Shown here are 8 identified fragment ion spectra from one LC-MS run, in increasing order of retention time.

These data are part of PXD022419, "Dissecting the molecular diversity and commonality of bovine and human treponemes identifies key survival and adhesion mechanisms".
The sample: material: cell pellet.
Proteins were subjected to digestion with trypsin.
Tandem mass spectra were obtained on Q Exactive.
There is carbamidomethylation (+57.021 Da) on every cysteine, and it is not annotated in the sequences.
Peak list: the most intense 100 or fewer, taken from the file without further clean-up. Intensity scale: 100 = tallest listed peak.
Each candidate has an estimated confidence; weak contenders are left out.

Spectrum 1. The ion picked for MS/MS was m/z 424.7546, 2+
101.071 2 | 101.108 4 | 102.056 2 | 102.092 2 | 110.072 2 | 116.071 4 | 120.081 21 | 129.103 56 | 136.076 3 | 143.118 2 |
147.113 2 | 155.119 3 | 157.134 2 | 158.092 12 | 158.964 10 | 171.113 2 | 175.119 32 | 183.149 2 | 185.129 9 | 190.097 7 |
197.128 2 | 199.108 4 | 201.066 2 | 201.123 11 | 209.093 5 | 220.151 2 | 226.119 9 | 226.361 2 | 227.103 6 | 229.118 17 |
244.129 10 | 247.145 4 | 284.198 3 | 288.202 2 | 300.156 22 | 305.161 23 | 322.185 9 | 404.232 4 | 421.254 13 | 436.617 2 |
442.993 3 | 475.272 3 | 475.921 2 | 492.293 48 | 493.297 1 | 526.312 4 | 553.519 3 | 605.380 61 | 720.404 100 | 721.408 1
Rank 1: KDIAVFR
Posterior probability: 99%
Annotated peaks: y1 = 175.119 | y2 = 322.185 | y3 = 421.254 | y4 = 492.293 | y5 = 605.380 | y6 = 720.404 | b2 = 244.129 | y1-NH3 = 158.092 | y2-NH3 = 305.161 | y3-NH3 = 404.232 | b2-H2O = 226.119 | b2-NH3 = 227.103 | a1 = 101.108 | AV-CO internal = 143.118 | IA-CO internal = 157.134 | AV internal = 171.113 | IA internal = 185.129 | DI-CO internal = 201.123 | DI internal = 229.118 | VF internal = 247.145 | IAV internal = 284.198 | DIA internal = 300.156 | immonium F = 120.081 | y4 isotope = 493.297 | y6 isotope = 721.408

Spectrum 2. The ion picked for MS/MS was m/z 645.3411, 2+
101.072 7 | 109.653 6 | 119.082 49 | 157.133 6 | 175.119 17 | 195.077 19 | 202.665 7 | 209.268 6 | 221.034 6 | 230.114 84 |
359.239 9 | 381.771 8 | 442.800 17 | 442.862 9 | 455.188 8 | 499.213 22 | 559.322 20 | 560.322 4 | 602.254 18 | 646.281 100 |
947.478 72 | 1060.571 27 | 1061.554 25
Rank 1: TQIGTTEAEALR
Posterior probability: 90%
Annotated peaks: y1 = 175.119 | y3 = 359.239 | y5 = 559.322 | y9 = 947.478 | y10 = 1060.571 | b2 = 230.114 | immonium Q = 101.072 | y5 isotope = 560.322

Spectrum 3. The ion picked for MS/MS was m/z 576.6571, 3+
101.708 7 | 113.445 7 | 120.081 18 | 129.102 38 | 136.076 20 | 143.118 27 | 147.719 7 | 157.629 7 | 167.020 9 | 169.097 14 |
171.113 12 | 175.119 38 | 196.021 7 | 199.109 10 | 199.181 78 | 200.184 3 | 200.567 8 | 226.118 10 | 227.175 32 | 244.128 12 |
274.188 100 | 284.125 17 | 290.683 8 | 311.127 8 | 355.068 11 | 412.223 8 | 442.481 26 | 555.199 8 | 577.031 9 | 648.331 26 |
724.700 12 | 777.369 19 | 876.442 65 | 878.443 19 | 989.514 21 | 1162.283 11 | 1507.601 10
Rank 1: LLTPADKIVEGTTDVR
Posterior probability: 90%
Annotated peaks: y1 = 175.119 | y2 = 274.188 | y6 = 648.331 | y7 = 777.369 | y8 = 876.442 | b2 = 227.175 | a2 = 199.181 | PA internal = 169.097 | TP-CO internal = 171.113 | TP internal = 199.109 | DK internal = 244.128 | PAD internal = 284.125 | a2 isotope = 200.184

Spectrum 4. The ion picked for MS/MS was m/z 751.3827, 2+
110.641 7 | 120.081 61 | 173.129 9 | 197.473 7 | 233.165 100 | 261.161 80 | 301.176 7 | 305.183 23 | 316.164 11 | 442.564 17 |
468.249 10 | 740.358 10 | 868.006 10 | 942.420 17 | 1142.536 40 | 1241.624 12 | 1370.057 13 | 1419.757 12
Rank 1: IFVSLSDGSQYSAK
Posterior probability: 90%
Annotated peaks: y3 = 305.183 | y4 = 468.249 | y7 = 740.358 | y9 = 942.420 | y11 = 1142.536 | b2 = 261.161 | a2 = 233.165 | immonium F = 120.081

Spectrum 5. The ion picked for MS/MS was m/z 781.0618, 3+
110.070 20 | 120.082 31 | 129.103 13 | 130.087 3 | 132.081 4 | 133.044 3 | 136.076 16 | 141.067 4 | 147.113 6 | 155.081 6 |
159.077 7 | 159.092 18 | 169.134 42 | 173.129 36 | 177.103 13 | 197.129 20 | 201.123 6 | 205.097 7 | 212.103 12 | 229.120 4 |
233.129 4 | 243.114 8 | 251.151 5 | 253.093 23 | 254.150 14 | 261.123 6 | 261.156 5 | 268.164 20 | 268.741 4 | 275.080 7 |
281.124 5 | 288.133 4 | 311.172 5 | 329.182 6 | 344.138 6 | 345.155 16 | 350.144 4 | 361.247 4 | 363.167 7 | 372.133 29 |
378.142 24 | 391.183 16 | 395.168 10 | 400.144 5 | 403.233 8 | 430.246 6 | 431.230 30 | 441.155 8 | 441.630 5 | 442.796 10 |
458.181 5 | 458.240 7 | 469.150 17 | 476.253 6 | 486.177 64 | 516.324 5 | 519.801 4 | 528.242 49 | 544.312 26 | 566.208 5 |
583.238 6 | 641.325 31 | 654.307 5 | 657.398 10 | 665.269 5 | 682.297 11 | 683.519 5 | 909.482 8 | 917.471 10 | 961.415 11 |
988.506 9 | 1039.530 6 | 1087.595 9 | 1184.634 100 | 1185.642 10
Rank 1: GTIGFPGGCNPVPVAYIIHDEK
Posterior probability: 99%
Annotated peaks: y1 = 147.113 | y3 = 391.183 | y4 = 528.242 | y5 = 641.325 | y7 = 917.471 | y8 = 988.506 | y10 = 1184.634 | b2 = 159.077 | b4 = 329.182 | b5 = 476.253 | b10 = 961.415 | y1-H2O = 129.103 | y1-NH3 = 130.087 | b2-H2O = 141.067 | b3-H2O = 254.150 | b4-H2O = 311.172 | b5-H2O = 458.240 | PGG internal = 212.103 | PVA internal = 268.164 | GGC internal = 275.080 | CNP internal = 372.133 | PVAY internal = 431.230 | PGGCN internal = 486.177 | PVAYI internal = 544.312 | PVAYII internal = 657.398 | immonium H = 110.070 | immonium F = 120.082 | immonium C(cam) = 133.044 | immonium Y = 136.076 | y10 isotope = 1185.642

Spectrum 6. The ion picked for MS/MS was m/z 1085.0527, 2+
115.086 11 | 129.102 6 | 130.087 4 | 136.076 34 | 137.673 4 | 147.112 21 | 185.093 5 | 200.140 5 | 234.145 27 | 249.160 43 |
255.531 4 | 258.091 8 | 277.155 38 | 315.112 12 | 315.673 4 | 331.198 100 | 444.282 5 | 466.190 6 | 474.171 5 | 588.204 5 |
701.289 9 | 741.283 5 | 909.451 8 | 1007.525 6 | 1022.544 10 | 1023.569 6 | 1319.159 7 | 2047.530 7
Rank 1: IYLGPCSENILSTYNIPSK
Posterior probability: 90%
Annotated peaks: y1 = 147.112 | y2 = 234.145 | y3 = 331.198 | y4 = 444.282 | y9 = 1022.544 | b2 = 277.155 | y1-H2O = 129.102 | y1-NH3 = 130.087 | a2 = 249.160 | PS internal = 185.093 | PC internal = 258.091 | GPC internal = 315.112 | STYN internal = 466.190 | PCSEN internal = 588.204 | PCSENI internal = 701.289 | immonium Y = 136.076

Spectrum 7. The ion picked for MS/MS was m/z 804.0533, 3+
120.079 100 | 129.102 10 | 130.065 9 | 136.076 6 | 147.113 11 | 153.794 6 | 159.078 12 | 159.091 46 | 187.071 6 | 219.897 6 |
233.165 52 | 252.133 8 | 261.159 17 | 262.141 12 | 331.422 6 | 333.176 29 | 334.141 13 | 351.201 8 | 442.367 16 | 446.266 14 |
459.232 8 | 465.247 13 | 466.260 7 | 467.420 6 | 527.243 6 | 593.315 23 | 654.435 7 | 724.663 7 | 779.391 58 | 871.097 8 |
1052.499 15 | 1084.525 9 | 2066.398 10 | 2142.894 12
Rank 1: LFPPGVNQM(+15.99)EGTASWGEFIADK
Posterior probability: 90%
Annotated peaks: y1 = 147.113 | y2 = 262.141 | y3 = 333.176 | y4 = 446.266 | y7 = 779.391 | y9 = 1052.499 | b2 = 261.159 | y1-H2O = 129.102 | a2 = 233.165 | EG internal = 187.071 | PPG internal = 252.133 | GEF internal = 334.141 | PPGV internal = 351.201 | PPGVN internal = 465.247 | immonium F = 120.079 | immonium W = 159.091

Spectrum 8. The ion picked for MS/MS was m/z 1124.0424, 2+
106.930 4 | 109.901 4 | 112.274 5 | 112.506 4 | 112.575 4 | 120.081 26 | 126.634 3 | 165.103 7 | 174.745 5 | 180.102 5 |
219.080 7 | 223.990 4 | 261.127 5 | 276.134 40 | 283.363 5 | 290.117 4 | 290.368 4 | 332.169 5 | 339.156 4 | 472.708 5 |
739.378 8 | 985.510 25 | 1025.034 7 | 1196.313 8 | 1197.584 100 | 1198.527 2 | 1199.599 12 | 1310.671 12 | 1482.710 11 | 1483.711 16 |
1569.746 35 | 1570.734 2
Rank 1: FQIM(+15.99)AASGDIPDVFTTYAGAR
Posterior probability: 90%
Annotated peaks: y7 = 739.378 | y9 = 985.510 | y11 = 1197.584 | y12 = 1310.671 | y14 = 1482.710 | y15 = 1569.746 | b2 = 276.134 | M(+15.99)A internal = 219.080 | IM(+15.99) internal = 261.127 | M(+15.99)AA internal = 290.117 | immonium F = 120.081 | y14 isotope = 1483.711